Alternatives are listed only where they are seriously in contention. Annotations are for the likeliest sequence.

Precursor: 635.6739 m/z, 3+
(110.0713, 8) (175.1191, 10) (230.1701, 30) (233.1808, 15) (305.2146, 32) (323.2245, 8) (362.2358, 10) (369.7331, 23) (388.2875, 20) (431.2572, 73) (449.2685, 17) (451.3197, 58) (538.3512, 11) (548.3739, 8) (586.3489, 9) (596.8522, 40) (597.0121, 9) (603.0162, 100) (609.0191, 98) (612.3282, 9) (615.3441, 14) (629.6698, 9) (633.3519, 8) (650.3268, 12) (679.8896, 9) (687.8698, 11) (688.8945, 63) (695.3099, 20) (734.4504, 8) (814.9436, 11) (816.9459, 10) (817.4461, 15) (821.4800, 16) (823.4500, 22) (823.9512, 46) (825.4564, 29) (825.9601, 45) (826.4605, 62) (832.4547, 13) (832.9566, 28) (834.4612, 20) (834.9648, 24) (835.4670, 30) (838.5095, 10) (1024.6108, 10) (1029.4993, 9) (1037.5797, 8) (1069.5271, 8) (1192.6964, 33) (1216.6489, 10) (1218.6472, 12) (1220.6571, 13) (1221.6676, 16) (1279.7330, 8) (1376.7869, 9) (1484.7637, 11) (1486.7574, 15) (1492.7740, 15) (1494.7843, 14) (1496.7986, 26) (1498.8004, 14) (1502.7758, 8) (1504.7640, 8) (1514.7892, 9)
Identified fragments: y1+ +K[+304.2071] 451.3197, y5+ 838.5095, y7+ +SV 1024.6108, y9+ +PA 1192.6964, y9++ 596.8522, y10+ +S 1279.7330, y11+ +P 1376.7869, y11++ 688.8945, b1+ +[+304.2071]-G 362.2358, y4-NH3+ 734.4504, y5-NH3+ 821.4800, y11-H2O++ 679.8896, b2-H3PO4+ 431.2572, b4-H3PO4+ 615.3441, b4-H2O+ 695.3099, p-H3PO4+++ 603.0162, p-H2O+++ 629.6698, tag ion 305.2146
Best candidate: [+304.2071]-GS[+79.9663]PSPASVSSGRK[+304.2071] [likely]; [+304.2071]-GSPS[+79.9663]PASVSSGRK[+304.2071] [unlikely]
Protein match: Serine/threonine-protein kinase A-Raf (ARAF, P10398)
Location: 256-268

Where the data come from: organism=Homo sapiens. Recorded for this sample: strain: HEC-50B; material: cells; time: 12 days culture; extract: phosphopeptides (Fe-NTA enrichment); mixed conditions: wild type and MAPK14 knockout, 2D monolayer and 3D spheroid; fraction: 2. Enzymatic digestion was performed using trypsin. How were the spectra acquired? On Orbitrap Exploris 480, using HCD.